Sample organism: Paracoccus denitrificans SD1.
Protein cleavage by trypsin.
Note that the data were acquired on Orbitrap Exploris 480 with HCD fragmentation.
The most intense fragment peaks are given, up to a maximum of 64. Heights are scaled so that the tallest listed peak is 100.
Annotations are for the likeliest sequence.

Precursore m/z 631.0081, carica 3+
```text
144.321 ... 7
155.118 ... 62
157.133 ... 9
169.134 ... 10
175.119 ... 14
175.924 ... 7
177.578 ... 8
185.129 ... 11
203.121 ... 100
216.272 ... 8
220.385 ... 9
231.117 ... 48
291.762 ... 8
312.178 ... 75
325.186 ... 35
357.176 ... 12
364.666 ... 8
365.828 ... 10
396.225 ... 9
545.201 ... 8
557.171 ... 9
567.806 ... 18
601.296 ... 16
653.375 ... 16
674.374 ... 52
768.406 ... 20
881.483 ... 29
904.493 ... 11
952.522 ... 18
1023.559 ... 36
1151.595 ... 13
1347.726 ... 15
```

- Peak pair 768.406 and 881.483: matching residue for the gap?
  Measured gap 113.077 versus residue mass 113.084: a match to leucine or isoleucine (L/I).

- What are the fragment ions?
  - internal-LA-CO, 157.133
- y1, 175.119
- internal-LA, 185.129
- a2, 203.121
- b2, 231.117
- y2, 312.178
- internal-PVQ, 325.186
- internal-PVQA, 396.225
- y10-NH3++, 567.806
- y5, 653.375
- y12++, 674.374
- y6, 768.406
- y7, 881.483
- y8, 952.522
- y9, 1023.559
- y12, 1347.726

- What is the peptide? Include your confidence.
  VMLAEPVQAALDLLDHR, confident

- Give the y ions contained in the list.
  y1, y2, y5, y6, y7, y8, y9 and y12.